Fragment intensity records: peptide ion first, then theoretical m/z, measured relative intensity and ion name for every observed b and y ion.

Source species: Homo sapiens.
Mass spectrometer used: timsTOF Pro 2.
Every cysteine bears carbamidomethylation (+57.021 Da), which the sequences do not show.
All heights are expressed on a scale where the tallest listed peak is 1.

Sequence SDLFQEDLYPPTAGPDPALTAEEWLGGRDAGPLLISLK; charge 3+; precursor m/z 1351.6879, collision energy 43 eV
MZ 911.592 INT 0.54 y9
MZ 948.431 INT 0.92 b8
MZ 1111.494 INT 0.50 b9
MZ 1260.179 INT 0.60 y24++
MZ 1288.690 INT 1.00 y25++
MZ 1406.647 INT 0.39 b12
MZ 1423.258 INT 0.64 y28++
MZ 1471.785 INT 0.49 y29++
MZ 1553.316 INT 0.58 y30++

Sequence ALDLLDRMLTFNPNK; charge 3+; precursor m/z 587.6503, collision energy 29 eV
MZ 300.155 INT 0.33 b3
MZ 358.208 INT 1.00 y3
MZ 413.239 INT 0.42 b4
MZ 472.251 INT 0.45 y4
MZ 521.292 INT 0.51 b9++
MZ 571.816 INT 0.83 b10++
MZ 618.314 INT 0.52 y10++
MZ 619.320 INT 0.36 y5
MZ 674.856 INT 0.74 y11++
MZ 720.367 INT 0.54 y6
MZ 731.398 INT 0.76 y12++
MZ 788.911 INT 0.80 y13++
MZ 833.452 INT 0.64 y7
MZ 928.492 INT 0.51 b8
MZ 964.492 INT 0.27 y8
MZ 1235.620 INT 0.46 y10

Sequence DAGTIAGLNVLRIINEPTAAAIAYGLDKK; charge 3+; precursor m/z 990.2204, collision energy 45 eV
MZ 244.093 INT 0.19 b3
MZ 275.208 INT 0.29 y2
MZ 345.140 INT 0.79 b4
MZ 390.235 INT 0.15 y3
MZ 454.266 INT 0.07 y8++
MZ 458.225 INT 0.55 b5
MZ 489.785 INT 0.17 y9++
MZ 503.319 INT 0.05 y4
MZ 525.303 INT 0.10 y10++
MZ 529.262 INT 0.51 b6
MZ 560.340 INT 0.27 y5
MZ 560.822 INT 0.25 y11++
MZ 586.283 INT 0.25 b7
MZ 591.336 INT 0.23 b12++
MZ 611.346 INT 0.11 y12++
MZ 647.878 INT 0.63 b13++
MZ 659.872 INT 0.54 y13++
MZ 699.367 INT 0.16 b8
MZ 704.420 INT 0.32 b14++
MZ 723.404 INT 0.46 y6
MZ 724.393 INT 0.20 y14++
MZ 761.441 INT 0.28 b15++
MZ 781.415 INT 0.19 y15++
MZ 794.441 INT 0.63 y7
MZ 813.410 INT 0.12 b9
MZ 825.962 INT 0.33 b16++
MZ 837.957 INT 0.31 y16++
MZ 874.489 INT 0.15 b17++
MZ 894.499 INT 0.11 y17++
MZ 907.525 INT 0.32 y8
MZ 912.479 INT 0.21 b10
MZ 925.013 INT 0.11 b18++
MZ 960.531 INT 0.10 b19++
MZ 972.549 INT 0.22 y18++
MZ 978.562 INT 0.62 y9
MZ 996.050 INT 0.24 b20++
MZ 1025.563 INT 0.08 b11
MZ 1029.091 INT 0.34 y19++
MZ 1031.568 INT 0.12 b21++
MZ 1049.599 INT 0.48 y10
MZ 1078.625 INT 0.16 y20++
MZ 1088.110 INT 0.15 b22++
MZ 1120.636 INT 0.22 y11
MZ 1123.629 INT 0.10 b23++
MZ 1135.647 INT 0.40 y21++
MZ 1181.664 INT 0.14 b12
MZ 1192.189 INT 0.13 y22++
MZ 1205.160 INT 0.16 b24++
MZ 1220.700 INT 0.89 y23++
MZ 1221.684 INT 0.07 y12
MZ 1233.671 INT 0.08 b25++
MZ 1256.218 INT 1.00 y24++
MZ 1290.213 INT 0.10 b26++
MZ 1294.748 INT 0.09 b13
MZ 1312.760 INT 0.27 y25++
MZ 1318.737 INT 0.37 y13
MZ 1347.727 INT 0.08 b27++
MZ 1363.284 INT 0.09 y26++
MZ 1391.795 INT 0.25 y27++
MZ 1407.832 INT 0.19 b14
MZ 1447.779 INT 0.04 y14
MZ 1521.875 INT 0.09 b15
MZ 1561.822 INT 0.24 y15
MZ 1650.917 INT 0.11 b16
MZ 1674.906 INT 0.04 y16

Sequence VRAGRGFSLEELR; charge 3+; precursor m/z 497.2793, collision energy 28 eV
MZ 288.203 INT 0.85 y2
MZ 417.246 INT 0.92 y3
MZ 472.775 INT 0.27 b9++
MZ 537.296 INT 0.44 b10++
MZ 546.288 INT 0.78 y4
MZ 601.817 INT 0.67 b11++
MZ 617.831 INT 0.89 y11++
MZ 658.359 INT 0.95 b12++
MZ 659.372 INT 1.00 y5
MZ 746.404 INT 0.59 y6
MZ 950.494 INT 0.45 y8

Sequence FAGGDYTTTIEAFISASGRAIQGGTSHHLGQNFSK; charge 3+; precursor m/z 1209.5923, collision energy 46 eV
MZ 623.315 INT 0.22 y5
MZ 680.336 INT 0.45 y6
MZ 712.294 INT 1.00 b7
MZ 793.420 INT 0.87 y7
MZ 813.341 INT 0.94 b8
MZ 947.985 INT 0.87 y18++
MZ 1300.652 INT 0.61 y25++
MZ 1312.639 INT 0.69 y12
MZ 1458.242 INT 0.76 y28++

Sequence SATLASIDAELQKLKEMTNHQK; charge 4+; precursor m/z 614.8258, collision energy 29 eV
MZ 260.124 INT 1.00 b3
MZ 275.171 INT 0.55 y2
MZ 373.208 INT 0.53 b4
MZ 444.206 INT 0.91 y7++
MZ 906.967 INT 0.77 y15++
MZ 963.509 INT 0.89 y16++
MZ 1007.025 INT 0.76 y17++
MZ 1128.583 INT 0.77 y9

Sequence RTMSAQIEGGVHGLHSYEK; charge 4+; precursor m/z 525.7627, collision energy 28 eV
MZ 389.197 INT 0.48 b3
MZ 439.219 INT 0.45 y3
MZ 459.229 INT 0.32 b8++
MZ 476.229 INT 0.39 b4
MZ 485.741 INT 0.48 y8++
MZ 526.251 INT 0.46 y4
MZ 547.266 INT 0.84 b5
MZ 563.786 INT 0.99 y10++
MZ 592.296 INT 0.42 y11++
MZ 656.818 INT 1.00 y12++
MZ 663.310 INT 0.28 y5
MZ 675.324 INT 0.98 b6
MZ 713.360 INT 0.79 y13++
MZ 776.394 INT 0.18 y6
MZ 777.389 INT 0.55 y14++
MZ 788.408 INT 0.39 b7
MZ 833.415 INT 0.18 y7
MZ 912.944 INT 0.38 b17++
MZ 970.474 INT 0.32 y8
MZ 972.468 INT 0.32 y18++
MZ 1069.542 INT 0.21 y9
MZ 1312.628 INT 0.31 y12